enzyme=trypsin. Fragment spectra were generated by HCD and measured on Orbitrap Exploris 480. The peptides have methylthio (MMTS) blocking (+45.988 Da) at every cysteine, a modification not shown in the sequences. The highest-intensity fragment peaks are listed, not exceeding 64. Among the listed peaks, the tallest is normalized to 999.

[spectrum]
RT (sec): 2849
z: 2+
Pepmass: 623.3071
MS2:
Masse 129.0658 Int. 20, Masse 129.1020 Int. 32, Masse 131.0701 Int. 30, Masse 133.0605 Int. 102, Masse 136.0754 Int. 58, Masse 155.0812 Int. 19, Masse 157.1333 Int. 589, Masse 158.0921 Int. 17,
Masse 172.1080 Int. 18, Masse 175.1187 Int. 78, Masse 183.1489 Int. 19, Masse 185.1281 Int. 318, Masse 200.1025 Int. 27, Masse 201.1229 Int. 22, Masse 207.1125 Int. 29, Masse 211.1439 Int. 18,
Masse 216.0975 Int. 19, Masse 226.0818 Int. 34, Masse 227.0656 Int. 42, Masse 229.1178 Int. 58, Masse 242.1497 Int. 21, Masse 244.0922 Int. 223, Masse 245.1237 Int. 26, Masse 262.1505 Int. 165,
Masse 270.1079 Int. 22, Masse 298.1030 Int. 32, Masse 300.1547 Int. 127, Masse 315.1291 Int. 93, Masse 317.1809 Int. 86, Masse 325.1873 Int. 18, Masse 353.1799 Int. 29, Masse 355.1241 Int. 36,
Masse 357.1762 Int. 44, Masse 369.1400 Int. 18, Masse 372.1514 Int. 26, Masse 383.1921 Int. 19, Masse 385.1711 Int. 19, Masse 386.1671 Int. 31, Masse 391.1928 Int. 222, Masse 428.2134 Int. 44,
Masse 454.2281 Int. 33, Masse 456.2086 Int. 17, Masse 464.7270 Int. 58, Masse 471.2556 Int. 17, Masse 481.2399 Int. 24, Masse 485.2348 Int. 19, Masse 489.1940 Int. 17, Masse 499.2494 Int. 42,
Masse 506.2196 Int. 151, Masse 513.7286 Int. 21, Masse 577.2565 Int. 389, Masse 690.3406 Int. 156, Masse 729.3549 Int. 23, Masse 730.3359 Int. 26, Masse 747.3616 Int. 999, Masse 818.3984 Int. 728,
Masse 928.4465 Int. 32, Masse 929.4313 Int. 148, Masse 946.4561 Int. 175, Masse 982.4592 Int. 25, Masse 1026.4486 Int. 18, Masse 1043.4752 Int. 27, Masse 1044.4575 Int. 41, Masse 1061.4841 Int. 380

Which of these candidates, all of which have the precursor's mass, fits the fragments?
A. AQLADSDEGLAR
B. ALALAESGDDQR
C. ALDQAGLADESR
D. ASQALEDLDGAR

Result: C, ALDQAGLADESR.

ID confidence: 99%
Fragment matches:
129.0658 → int AG
157.1333 → a2
158.0921 → y1-NH3
172.1080 → int QA-CO
175.1187 → y1
185.1281 → b2
200.1025 → int QA
201.1229 → int LD-CO
216.0975 → int DQ-CO
229.1178 → int LD
242.1497 → int AGL
244.0922 → int DQ
245.1237 → y2-NH3
262.1505 → y2
300.1547 → b3
315.1291 → int DQA
357.1762 → int LDQ
372.1514 → int DQAG
391.1928 → y3
428.2134 → b4
464.7270 → y9-H2O++
471.2556 → a5
481.2399 → b5-H2O
489.1940 → y4-NH3
499.2494 → b5
506.2196 → y4
577.2565 → y5
690.3406 → y6
729.3549 → y7-H2O
730.3359 → y7-NH3
747.3616 → y7
818.3984 → y8
928.4465 → y9-H2O
929.4313 → y9-NH3
946.4561 → y9
1043.4752 → y10-H2O
1044.4575 → y10-NH3
1061.4841 → y10